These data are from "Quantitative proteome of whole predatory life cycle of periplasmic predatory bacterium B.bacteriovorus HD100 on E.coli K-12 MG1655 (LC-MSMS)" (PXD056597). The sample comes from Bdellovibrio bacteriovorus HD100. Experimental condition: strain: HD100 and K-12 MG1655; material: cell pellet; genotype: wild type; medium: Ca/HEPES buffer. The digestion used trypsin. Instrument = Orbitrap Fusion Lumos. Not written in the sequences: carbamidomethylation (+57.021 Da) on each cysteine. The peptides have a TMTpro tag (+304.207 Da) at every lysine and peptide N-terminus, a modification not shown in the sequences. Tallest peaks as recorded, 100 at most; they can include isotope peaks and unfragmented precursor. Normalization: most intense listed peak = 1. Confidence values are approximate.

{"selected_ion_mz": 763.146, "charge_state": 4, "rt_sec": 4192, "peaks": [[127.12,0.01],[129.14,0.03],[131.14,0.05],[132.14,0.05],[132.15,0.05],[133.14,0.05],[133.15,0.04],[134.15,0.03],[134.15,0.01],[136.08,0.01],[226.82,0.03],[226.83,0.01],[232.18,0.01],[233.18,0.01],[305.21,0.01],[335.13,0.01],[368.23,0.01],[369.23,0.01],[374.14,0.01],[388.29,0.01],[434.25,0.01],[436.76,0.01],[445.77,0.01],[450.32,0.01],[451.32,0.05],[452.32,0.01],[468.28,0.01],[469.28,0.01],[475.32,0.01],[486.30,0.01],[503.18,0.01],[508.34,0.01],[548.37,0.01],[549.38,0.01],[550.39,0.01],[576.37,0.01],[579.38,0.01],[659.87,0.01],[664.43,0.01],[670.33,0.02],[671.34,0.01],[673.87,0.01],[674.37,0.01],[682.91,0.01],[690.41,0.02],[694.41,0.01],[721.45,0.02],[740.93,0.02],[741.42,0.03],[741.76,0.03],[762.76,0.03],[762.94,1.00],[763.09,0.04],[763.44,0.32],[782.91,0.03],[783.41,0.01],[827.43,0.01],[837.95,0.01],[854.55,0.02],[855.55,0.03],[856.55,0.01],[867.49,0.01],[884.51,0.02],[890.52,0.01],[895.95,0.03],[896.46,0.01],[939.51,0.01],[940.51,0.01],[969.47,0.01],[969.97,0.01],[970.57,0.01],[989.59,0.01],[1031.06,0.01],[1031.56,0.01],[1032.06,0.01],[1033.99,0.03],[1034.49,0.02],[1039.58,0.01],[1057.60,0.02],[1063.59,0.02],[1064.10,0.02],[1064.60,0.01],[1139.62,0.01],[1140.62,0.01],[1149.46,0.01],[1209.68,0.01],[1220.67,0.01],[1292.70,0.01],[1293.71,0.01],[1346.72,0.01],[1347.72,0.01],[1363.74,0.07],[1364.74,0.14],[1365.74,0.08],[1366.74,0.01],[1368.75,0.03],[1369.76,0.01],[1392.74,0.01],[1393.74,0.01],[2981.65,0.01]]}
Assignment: GLTNVTVGYHMSPEM[Oxidation]EVYGNVK
Reliability: firm, 99%
Modified residues: oxidation on M15 | Molecular formula: C122[13C]14H215N29[15N]4O41S2 | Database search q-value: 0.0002 | From protein: Major outer membrane protein (Bd0427, Q6MQN4)
Fragment ions: 127.12: reporter ion, 129.14: reporter ion, 131.14: reporter ion, 132.14: reporter ion, 132.15: reporter ion, 133.14: reporter ion, 133.15: reporter ion, 134.15: reporter ion, 134.15: reporter ion, 136.08: immonium Y, 305.21: tag ion, 335.13: int YGN, 374.14: int PEM[Oxidation], 451.32: y1, 452.32: y1 13C, 475.32: b2, 503.18: int PEM[Oxidation]E, 548.37: a3, 549.38: a3 13C, 550.39: y2, 576.37: b3, 664.43: y3, 673.87: b10++, 674.37: b10++ 13C, 690.41: b4, 721.45: y4, 782.91: b12++, 783.41: b12++ 13C, 867.49: y5-NH3, 884.51: y5, 890.52: b6, 895.95: b14++, 896.46: b14++ 13C, 969.47: b15++, 969.97: b15++ 13C, 989.59: b7, 1033.99: b16++, 1034.49: b16++ 13C, 1209.68: b9, 1346.72: b10, 1347.72: b10 13C